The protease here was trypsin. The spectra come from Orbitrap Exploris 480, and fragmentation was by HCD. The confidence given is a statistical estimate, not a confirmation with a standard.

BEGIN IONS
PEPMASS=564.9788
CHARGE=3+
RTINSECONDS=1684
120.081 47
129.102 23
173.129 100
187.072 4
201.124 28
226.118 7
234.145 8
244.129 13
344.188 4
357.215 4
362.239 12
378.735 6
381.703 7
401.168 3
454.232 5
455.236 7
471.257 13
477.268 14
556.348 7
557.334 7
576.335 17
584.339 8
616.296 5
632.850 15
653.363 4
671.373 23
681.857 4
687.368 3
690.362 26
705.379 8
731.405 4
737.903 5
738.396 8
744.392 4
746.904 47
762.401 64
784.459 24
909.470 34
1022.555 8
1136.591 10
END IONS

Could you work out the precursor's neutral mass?
Neutral mass = 3 × (m/z − 1.00728) = 1691.915 Da.

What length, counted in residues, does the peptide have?
Peptide length = 15 residues.

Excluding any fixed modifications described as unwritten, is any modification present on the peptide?
None to report.

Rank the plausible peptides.
* SLIDKNIFGEVDKSK - very strong

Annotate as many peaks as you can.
{"234.145": "y2 +SK", "362.239": "y3 +K", "477.268": "y4 +D", "576.335": "y5 +V", "705.379": "y6 +E", "762.401": "y7 +G", "381.703": "y7++", "909.470": "y8 +F", "455.236": "y8++", "1022.555": "y9 +I", "1136.591": "y10 +N", "632.850": "y11++ +K", "690.362": "y12++ +D", "746.904": "y13++ +I", "201.124": "b2 +SL", "557.334": "b5 +IDK", "671.373": "b6 +N", "784.459": "b7 +I", "129.102": "y1-H2O", "687.368": "y6-H2O", "344.188": "y6-H2O++", "744.392": "y7-H2O", "681.857": "y12-NH3++", "737.903": "y13-H2O++", "738.396": "y13-NH3++", "653.363": "b6-H2O", "173.129": "a2", "187.072": "internal-GE", "244.129": "internal-DK", "357.215": "internal-IDK", "401.168": "internal-GEVD", "471.257": "internal-IDKN", "120.081": "imm(F)"}

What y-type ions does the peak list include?
y2, y3, y4, y5, y6, y7, y8, y9, y10, y11, y12 and y13.

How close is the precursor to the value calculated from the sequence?
The m/z should be 564.9771 in theory, so the error is +3.1 ppm.

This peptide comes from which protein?
DNA 3'-5' helicase (Celly_2771, F0RB11, Cellulophaga lytica), residues 663 to 677.

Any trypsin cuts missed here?
Missed after K5 and K13; count 2.